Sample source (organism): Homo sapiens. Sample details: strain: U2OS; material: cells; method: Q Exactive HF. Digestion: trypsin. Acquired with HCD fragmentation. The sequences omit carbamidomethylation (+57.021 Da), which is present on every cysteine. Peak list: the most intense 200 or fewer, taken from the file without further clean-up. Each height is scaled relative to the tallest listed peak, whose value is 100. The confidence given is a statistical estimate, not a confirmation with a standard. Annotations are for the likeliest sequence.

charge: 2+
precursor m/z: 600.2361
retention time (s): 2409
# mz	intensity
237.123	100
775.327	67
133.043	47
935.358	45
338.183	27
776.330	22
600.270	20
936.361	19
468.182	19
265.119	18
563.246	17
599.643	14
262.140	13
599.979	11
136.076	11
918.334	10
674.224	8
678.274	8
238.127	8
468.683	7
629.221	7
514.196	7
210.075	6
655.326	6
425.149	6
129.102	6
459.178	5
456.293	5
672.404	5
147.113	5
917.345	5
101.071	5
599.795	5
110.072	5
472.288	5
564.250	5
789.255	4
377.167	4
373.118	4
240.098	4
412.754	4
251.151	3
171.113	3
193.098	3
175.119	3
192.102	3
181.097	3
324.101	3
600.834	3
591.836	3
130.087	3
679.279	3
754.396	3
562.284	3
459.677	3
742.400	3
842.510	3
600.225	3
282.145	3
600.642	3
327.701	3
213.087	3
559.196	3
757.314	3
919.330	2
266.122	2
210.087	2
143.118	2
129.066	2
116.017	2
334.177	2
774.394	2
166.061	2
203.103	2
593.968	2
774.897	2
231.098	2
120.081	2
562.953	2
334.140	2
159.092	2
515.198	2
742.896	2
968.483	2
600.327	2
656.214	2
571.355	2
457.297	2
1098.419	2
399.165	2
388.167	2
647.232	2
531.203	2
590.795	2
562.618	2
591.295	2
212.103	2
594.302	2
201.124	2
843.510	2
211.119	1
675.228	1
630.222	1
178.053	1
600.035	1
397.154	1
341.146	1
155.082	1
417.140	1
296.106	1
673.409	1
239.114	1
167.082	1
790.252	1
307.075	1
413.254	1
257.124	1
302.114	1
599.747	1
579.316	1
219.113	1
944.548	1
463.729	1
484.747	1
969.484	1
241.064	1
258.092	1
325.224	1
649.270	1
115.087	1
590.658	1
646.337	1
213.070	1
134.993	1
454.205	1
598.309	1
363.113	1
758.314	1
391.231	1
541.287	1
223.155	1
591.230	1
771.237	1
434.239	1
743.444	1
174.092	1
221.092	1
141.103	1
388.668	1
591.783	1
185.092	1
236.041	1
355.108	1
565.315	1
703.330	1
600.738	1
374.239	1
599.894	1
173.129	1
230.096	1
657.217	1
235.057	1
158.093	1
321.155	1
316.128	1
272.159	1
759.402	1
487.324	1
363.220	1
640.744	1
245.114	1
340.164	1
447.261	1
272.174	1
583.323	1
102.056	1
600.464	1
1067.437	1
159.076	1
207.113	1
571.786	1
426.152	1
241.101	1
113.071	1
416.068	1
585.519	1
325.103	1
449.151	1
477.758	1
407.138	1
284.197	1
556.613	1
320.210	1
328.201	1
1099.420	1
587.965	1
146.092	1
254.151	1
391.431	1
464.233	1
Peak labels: 147.11 = y1 +K | 262.14 = y2 +D | 377.17 = y3 +D | 563.25 = y4 +W | 678.27 = y5 +D | 775.33 = y6 +P | 388.17 = y6^2 | 935.36 = y7 +C | 468.18 = y7^2 | 1098.42 = y8 +Y | 265.12 = b2 +TY | 425.15 = b3 +C | 129.10 = y1-H2O | 130.09 = y1-NH3 | 245.11 = y2-NH3 | 757.31 = y6-H2O | 917.35 = y7-H2O | 918.33 = y7-NH3 | 459.18 = y7-H2O^2 | 407.14 = b3-H2O | 237.12 = a2 | 397.15 = a3 | 591.23 = precursor-H2O^2 | 185.09 = int. PD-CO | 213.09 = int. PD | 230.10 = int. CP-CO | 258.09 = int. CP | 296.11 = int. YC-CO | 302.11 = int. DW | 324.10 = int. YC | 373.12 = int. CPD | 399.17 = int. PDW | 417.14 = int. DWD | 514.20 = int. PDWD | 559.20 = int. CPDW | 629.22 = int. PDWDD | 133.04 = imm(C(cam)) | 136.08 = imm(Y) | 159.09 = imm(W) | 238.13 = a2 iso1 | 266.12 = b2 iso1 | 325.10 = int. YC iso1 | 388.67 = y6^2 iso1 | 426.15 = b3 iso1 | 459.68 = y7-H2O^2 iso1 | 468.68 = y7^2 iso1 | 515.20 = int. PDWD iso1 | 564.25 = y4 iso1 | 630.22 = int. PDWDD iso1 | 679.28 = y5 iso1 | 758.31 = y6-H2O iso1 | 776.33 = y6 iso1 | 919.33 = y7-NH3 iso1 | 936.36 = y7 iso1 | 1099.42 = y8 iso1
Proposed sequence: TYCPDWDDK
Confidence: 99%
Modifications: only the fixed ones
Formula: C52H70N12O19S
Calculated mass: 1198.4601 Da
Precursor error: -2.0 ppm
Share of listed intensity explained: 64%
Bonds covered: 8 of 8
Protein: Dual specificity protein kinase CLK1 (CLK1, P49759)
Residues: 7-15
Taxon: Homo sapiens
Precursor neutral mass: 1198.458 Da